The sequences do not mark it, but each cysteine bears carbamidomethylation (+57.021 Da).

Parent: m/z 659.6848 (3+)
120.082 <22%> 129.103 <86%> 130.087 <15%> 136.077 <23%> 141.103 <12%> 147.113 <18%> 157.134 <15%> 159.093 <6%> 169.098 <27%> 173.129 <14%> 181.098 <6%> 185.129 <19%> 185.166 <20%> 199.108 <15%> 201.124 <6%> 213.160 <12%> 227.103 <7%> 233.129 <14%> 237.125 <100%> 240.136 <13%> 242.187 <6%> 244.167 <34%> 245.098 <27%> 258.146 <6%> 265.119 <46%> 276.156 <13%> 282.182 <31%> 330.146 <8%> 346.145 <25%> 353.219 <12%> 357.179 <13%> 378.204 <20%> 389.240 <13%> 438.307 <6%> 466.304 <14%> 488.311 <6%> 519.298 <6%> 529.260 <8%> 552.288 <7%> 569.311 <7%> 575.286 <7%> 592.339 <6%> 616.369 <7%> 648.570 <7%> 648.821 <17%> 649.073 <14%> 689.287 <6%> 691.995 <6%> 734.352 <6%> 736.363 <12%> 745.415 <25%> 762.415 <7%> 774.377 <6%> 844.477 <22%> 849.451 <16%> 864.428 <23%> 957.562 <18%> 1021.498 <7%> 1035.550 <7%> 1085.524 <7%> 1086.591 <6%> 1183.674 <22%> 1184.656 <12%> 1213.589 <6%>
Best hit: TYIAPM(+15.99)TPELVEQVIEK, probability 99%
Formula: C89H145N19O29S
Calculated monoisotopic mass: 1976.0176 Da
Explained intensity: 50%
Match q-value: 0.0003
Order not shown by the fragments: T1-Y2, A4-T7, P8-E9
Fragment annotation: 129.103 (y1-H2O+); 130.087 (y1-NH3+); 136.077 (Imm-Y); 147.113 (y1+); 237.125 (a2+); 258.146 (y2-H2O+); 265.119 (b2+); 276.156 (y2+); 282.182 (int. IAP); 346.145 (int. PM(+15.99)T); 357.179 (int. VEQ); 378.204 (b3+); 389.240 (y3+); 488.311 (y4+); 592.339 (y10++); 616.369 (y5+); 745.415 (y6+); 844.477 (y7+); 957.562 (y8+); 1183.674 (y10+)

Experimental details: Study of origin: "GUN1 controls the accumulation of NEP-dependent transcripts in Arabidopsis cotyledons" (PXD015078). The sample analysed here came from Arabidopsis thaliana. Sample conditions: strain: Col-0; genotype: wild type; material: seedlings (cotyledons); treatment: lincomycin; time: 6 days after sowing; extract: soluble protein fraction. Protein cleavage by trypsin. Note that the instrument was Q Exactive.